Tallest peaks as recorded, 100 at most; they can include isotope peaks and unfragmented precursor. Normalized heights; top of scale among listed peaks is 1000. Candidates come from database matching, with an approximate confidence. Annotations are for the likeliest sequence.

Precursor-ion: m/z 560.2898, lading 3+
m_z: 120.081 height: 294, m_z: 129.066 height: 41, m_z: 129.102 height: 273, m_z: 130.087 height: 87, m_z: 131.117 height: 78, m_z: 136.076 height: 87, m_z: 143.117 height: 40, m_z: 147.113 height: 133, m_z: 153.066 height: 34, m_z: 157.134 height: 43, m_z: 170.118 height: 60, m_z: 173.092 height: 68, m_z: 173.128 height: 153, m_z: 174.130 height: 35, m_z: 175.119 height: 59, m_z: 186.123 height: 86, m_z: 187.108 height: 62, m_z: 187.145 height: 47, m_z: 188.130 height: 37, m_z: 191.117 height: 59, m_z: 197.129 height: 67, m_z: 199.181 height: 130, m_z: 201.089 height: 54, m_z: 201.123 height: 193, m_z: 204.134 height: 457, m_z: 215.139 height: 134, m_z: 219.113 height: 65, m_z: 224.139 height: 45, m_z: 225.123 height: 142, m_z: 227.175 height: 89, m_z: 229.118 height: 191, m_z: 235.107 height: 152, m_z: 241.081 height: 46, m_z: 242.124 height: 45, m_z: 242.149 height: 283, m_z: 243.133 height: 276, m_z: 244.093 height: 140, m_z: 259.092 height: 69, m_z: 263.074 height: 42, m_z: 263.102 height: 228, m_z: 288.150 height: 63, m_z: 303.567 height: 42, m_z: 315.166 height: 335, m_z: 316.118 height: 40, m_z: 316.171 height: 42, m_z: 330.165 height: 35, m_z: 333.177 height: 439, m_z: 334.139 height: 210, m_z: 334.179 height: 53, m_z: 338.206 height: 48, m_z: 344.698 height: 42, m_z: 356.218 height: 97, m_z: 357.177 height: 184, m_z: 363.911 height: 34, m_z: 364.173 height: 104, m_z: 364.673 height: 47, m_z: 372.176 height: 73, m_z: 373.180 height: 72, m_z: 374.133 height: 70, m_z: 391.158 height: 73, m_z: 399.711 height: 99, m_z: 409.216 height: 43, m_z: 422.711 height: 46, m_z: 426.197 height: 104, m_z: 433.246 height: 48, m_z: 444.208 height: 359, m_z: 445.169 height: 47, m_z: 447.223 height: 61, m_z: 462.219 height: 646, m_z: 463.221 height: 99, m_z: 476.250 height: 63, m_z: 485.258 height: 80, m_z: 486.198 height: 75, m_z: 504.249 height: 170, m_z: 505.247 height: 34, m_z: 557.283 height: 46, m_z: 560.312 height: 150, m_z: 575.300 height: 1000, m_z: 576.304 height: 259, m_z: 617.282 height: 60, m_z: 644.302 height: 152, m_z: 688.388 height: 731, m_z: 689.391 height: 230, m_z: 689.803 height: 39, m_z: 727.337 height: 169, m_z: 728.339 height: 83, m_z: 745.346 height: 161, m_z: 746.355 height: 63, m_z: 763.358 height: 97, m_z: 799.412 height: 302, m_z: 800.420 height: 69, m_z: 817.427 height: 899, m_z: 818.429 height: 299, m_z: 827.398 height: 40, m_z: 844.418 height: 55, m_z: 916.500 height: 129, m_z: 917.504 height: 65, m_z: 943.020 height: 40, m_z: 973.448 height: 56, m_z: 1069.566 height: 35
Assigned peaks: 575.300 is y5 | 817.427 is y7 | 688.388 is y6 | 462.219 is y4 | 204.134 is y2 | 333.177 is y3 | 444.208 is y4-H2O | 315.166 is y3-H2O | 799.412 is y7-H2O | 818.429 is y7 isotope | 120.081 is imm. F | 242.149 is b2 | 243.133 is internal EL | 129.102 is y1-H2O | 576.304 is y5 isotope | 689.391 is y6 isotope | 263.102 is internal DF | 334.139 is internal DFA | 201.123 is internal TV | 229.118 is internal VE | 357.177 is b3 | 504.249 is b4 | 745.346 is b7-H2O | 173.128 is internal TV-CO | 235.107 is internal DF-CO | 644.302 is b6-H2O | 225.123 is b2-NH3 | 244.093 is internal QD | 215.139 is internal EL-CO | 147.113 is y1 | 199.181 is internal LL-CO | 916.500 is y8 | 463.221 is y4 isotope | 356.218 is internal ELL | 763.358 is b7 | 227.175 is internal LL | 130.087 is y1-NH3 | 186.123 is y2-H2O | 485.258 is internal ELLE | 372.176 is internal LEE | 800.420 is y7-H2O isotope | 259.092 is internal EE | 917.504 is y8 isotope | 219.113 is internal FA | 746.355 is b7-H2O isotope | 476.250 is a4 | 187.108 is y2-NH3 | 191.117 is internal FA-CO | 844.418 is b8-H2O | 334.179 is y3 isotope | 338.206 is internal ELL-H2O | 241.081 is internal EE-H2O | 224.139 is b2-H2O | 409.216 is y7 2+ | 316.171 is y3-H2O isotope | 344.698 is y6 2+ | 330.165 is internal TVE | 174.130 is internal TV-CO isotope | 505.247 is b4 isotope
Hits:
- LQDFASTVELLEEGK (firm, 99%)
Modified residues: none
Calculated mass: 1677.8461 Da
Precursor mass error: +0.9 ppm
Explained intensity: 82%
Backbone bonds with an ion: 11 of 14
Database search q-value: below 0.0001
From protein: Myosin-11 (MYH11, A0A3Q1LWN6)
Residues: 1387-1401
Protein's organism: Bos taurus

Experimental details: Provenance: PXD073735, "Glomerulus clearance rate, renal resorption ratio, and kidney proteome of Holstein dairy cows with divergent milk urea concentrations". Source species: Bos taurus. Experimental condition: strain: German Holstein; material: kidney cortex and medulla; medium: total mixed ration, 15% crude protein. The peptides result from digestion with trypsin. Spectrometer: Q Exactive HF.